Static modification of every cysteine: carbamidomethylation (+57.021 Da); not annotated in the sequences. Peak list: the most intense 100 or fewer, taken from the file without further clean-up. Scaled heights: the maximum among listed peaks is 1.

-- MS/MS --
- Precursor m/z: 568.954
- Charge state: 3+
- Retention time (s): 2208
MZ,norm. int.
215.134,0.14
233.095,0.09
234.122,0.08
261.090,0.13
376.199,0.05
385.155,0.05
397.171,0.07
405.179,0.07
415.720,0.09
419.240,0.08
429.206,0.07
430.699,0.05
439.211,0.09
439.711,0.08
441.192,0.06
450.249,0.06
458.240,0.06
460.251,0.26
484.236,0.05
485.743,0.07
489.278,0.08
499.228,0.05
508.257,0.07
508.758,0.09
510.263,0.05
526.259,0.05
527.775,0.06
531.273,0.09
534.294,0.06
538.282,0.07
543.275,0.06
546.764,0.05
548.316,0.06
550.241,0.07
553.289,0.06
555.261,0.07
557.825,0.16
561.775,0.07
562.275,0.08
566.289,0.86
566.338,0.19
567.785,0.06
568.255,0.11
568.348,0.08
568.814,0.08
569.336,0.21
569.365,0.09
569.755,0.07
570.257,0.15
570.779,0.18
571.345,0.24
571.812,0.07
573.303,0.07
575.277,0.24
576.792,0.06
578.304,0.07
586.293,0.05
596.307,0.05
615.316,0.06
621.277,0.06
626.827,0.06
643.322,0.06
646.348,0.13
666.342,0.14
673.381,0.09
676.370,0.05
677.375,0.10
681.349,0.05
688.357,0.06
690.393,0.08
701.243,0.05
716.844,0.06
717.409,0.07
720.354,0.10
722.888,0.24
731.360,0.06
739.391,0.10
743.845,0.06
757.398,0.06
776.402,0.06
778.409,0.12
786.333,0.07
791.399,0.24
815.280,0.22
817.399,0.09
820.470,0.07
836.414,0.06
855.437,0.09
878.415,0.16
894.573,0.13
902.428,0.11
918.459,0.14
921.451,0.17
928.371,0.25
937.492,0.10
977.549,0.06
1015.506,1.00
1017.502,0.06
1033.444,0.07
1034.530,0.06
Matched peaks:
y4: 460.251
y5 +D: 575.277
y6 +L: 688.357
y7 +E: 817.399
y8 +T: 918.459
y9 +P: 1015.506
y9^2+: 508.257
y12^2+ +TSK: 666.342
y13^2+ +I: 722.888
b2 +ME: 261.090
b9: 1017.502
y14-H2O^2+: 778.409
a2: 233.095
y9^2+ isotope: 508.758
Possible peptides: {"MEITSKPTELDGIDR": "99%"}
Mods: none; Formula: C71H121N19O27S; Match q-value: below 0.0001; Observed mass: 1703.840 Da; Residues whose order the peaks leave open: M1-E2, T4-K6, G12-R15

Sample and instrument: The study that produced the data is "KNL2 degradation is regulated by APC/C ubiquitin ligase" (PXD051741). The sample analysed here came from Arabidopsis thaliana. Experimental condition: extract: IgG bead affinity purification, in-gel tryptic digest. The protease here was trypsin. Tandem mass spectra were obtained on maXis.